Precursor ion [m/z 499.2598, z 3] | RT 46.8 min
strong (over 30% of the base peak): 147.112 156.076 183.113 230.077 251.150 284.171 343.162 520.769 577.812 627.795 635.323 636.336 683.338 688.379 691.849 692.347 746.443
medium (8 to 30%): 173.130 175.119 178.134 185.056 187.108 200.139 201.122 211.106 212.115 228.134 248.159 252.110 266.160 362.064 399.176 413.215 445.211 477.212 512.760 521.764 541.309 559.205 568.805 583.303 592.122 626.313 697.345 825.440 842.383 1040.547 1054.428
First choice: INDLTNHFAK[Carboxymethyl]HK 0.75
Peak labels: 692.347 y11++ isotope; 691.849 y11++; 683.338 y11-NH3++; 284.171 y2+; 520.769 y8++; 230.077 int(ND); 343.162 b3+; 688.379 y5+; 147.112 y1+; 541.309 y4+; 266.160 y2-H2O+; 1040.547 y8+; 228.134 b2+; 825.440 y6+; 626.313 y10-NH3++; 568.805 y9-NH3++; 211.106 b2-NH3+; 399.176 int(NHF); 252.110 int(NH); 413.215 y6++; 200.139 a2+

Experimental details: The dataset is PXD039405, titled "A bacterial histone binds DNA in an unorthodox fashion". Recorded for this sample: organism: Bdellovibrio bacteriovorus; material: cells; extract: whole cell extract; method: Q Exactive, HCD, 120 min gradient. Cleaved with trypsin. Fragmentation by HCD.